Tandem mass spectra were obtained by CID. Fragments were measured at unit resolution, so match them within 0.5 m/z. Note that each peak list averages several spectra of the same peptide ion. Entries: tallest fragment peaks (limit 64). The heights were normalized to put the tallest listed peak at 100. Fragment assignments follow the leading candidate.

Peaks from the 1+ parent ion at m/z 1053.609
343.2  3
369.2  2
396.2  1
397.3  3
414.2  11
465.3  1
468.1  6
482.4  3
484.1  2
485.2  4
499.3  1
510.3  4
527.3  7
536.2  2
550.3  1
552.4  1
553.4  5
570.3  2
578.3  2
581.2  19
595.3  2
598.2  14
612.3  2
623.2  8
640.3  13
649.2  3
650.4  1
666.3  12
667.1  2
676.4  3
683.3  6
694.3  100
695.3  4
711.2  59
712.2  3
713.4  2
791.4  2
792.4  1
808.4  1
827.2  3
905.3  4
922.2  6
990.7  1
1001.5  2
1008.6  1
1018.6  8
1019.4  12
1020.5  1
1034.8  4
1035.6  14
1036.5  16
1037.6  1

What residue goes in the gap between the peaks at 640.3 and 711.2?
Gap of 70.9 observed, consistent with residue mass 71.0 for alanine (A).

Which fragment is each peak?
414.2: y4, 640.3: b5, 711.2: b6, 694.3: b6-NH3, 1035.6: parent-H2O, 1036.5: parent-NH3, 695.3: b6-NH3 isotope, 712.2: b6 isotope

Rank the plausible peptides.
ILNWIAPNL
How sure: 99%
Not ruled out: none found

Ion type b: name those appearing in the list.
b5 and b6.

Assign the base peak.
What appears at m/z 694.3 is b6-NH3, namely the first 6 residues (ILNWIA), charge 1+ after loss of ammonia.

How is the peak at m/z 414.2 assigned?
That peak, m/z 414.2, is y4: the last 4 residues (APNL), charge 1+.